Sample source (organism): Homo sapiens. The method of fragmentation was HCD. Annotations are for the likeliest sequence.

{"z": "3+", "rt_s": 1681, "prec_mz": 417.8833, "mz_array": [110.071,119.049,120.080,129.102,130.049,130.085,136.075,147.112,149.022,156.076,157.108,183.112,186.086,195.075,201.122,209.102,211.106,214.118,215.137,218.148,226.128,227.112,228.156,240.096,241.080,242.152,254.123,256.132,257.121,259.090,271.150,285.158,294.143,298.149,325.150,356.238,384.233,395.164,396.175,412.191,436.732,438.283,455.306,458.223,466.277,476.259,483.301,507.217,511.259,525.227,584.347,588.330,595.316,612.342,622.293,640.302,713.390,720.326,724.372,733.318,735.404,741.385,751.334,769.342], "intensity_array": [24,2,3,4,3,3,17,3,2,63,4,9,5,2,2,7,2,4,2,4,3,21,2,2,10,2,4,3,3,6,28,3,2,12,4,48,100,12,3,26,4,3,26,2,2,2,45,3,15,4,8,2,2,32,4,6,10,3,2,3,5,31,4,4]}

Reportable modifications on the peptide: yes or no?
None.

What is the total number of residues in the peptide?
The peptide has 11 residues.

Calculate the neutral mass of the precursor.
1250.628 Da, calculated as (m/z − 1.00728) × 3.

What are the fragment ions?
156.076: y1 +H | 227.112: y2 +A | 298.149: y3 +A | 412.191: y4 +N | 511.259: y5 +V | 256.132: y5²⁺ | 640.302: y6 +E | 769.342: y7 +E | 271.150: b2 +RN | 384.233: b3 +L | 483.301: b4 +V | 242.152: b4²⁺ | 612.342: b5 +E | 741.385: b6 +E | 209.102: y2-H2O | 395.164: y4-NH3 | 622.293: y6-H2O | 751.334: y7-H2O | 254.123: b2-NH3 | 466.277: b4-NH3 | 595.316: b5-NH3 | 356.238: a3 | 455.306: a4 | 584.347: a5 | 713.390: a6 | 186.086: int NA | 214.118: int VN | 241.080: int EE-H2O | 257.121: int NAA | 259.090: int EE | 110.071: imm H

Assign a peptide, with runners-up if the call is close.
RNLVEEVNAAH
Confidence: very strong, 99%

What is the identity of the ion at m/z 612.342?
What appears at m/z 612.342 is b5, namely the first 5 residues (RNLVE), charge 1+.

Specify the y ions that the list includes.
y1, y2, y3, y4, y5, y6 and y7.